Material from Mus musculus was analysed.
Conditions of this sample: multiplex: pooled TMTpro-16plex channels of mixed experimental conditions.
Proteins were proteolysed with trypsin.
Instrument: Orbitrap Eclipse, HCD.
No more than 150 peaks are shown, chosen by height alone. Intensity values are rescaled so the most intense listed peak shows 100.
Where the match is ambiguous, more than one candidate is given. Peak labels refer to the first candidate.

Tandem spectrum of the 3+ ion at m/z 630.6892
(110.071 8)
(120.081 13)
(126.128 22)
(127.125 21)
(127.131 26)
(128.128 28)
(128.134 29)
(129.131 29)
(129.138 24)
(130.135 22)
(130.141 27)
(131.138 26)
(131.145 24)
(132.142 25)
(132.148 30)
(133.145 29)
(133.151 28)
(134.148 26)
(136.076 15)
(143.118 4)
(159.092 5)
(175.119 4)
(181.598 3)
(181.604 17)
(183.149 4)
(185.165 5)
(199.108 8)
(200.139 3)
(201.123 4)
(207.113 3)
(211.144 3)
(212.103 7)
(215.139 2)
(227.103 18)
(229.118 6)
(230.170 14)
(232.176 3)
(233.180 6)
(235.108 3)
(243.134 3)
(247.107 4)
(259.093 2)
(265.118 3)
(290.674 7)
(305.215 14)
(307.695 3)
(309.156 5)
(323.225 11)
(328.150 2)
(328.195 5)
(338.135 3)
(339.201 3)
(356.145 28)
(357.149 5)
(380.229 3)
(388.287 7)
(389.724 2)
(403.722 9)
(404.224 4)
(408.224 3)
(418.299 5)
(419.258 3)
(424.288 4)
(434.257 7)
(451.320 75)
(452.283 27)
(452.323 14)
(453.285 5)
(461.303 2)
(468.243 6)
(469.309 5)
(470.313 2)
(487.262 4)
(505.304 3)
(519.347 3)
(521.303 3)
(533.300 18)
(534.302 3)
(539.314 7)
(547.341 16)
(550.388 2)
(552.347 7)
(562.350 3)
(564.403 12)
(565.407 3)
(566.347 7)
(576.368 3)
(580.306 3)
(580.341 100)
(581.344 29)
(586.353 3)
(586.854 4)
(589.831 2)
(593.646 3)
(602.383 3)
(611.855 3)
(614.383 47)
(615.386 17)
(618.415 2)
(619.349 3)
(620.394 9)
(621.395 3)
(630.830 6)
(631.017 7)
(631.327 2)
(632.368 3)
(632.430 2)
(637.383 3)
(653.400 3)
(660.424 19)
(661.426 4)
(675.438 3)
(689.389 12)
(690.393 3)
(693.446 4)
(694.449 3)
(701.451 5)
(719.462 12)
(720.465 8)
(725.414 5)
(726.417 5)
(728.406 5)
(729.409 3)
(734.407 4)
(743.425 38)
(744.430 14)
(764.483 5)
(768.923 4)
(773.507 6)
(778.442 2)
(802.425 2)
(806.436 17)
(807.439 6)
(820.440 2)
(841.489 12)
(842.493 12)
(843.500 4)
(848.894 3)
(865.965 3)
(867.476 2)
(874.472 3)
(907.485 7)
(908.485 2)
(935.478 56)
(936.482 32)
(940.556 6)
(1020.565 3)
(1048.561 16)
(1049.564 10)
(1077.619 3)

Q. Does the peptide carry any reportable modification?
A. Reportable modification: yes; a TMTpro tag on the N-terminus and a TMTpro tag on K10.

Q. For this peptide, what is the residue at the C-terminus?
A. Lysine (K)

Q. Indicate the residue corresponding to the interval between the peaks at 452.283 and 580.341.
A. The gap amounts to 128.058; the matching residue is glutamine (Q) at residue mass 128.059.

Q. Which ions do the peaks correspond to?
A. 451.320 y1 +K[TMTpro] | 614.383 y2 +Y | 307.695 y2 2+ | 743.425 y3 +E | 842.493 y4 +V | 452.283 b1 +[TMTpro]-F | 580.341 b2 +Q | 806.436 b4 +PE | 935.478 b5 +E | 1048.561 b6 +L | 725.414 y3-H2O | 424.288 a1 | 552.347 a2 | 778.442 a4 | 907.485 a5 | 1020.565 a6 | 199.108 int PE-CO | 201.123 int VE-CO | 215.139 int EL-CO | 227.103 int PE | 229.118 int VE | 243.134 int EL | 259.093 int EE | 338.135 int PEE-H2O | 356.145 int PEE | 120.081 F immonium | 136.076 Y immonium | 305.215 cleaved tag | 126.128 tag reporter | 127.125 tag reporter | 127.131 tag reporter | 128.128 tag reporter | 128.134 tag reporter | 129.131 tag reporter | 129.138 tag reporter | 130.135 tag reporter | 130.141 tag reporter | 131.138 tag reporter | 131.145 tag reporter | 132.142 tag reporter | 132.148 tag reporter | 133.145 tag reporter | 133.151 tag reporter | 134.148 tag reporter | 357.149 int PEE 13C | 452.323 y1 13C | 453.285 b1 13C | 581.344 b2 13C | 615.386 y2 13C | 726.417 y3-H2O 13C | 744.430 y3 13C | 807.439 b4 13C | 843.500 y4 13C | 908.485 a5 13C | 936.482 b5 13C | 1049.564 b6 13C

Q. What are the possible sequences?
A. [TMTpro]-FQPEELVEYK[TMTpro] - very high, 99%

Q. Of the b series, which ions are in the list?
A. b1, b2, b4, b5 and b6.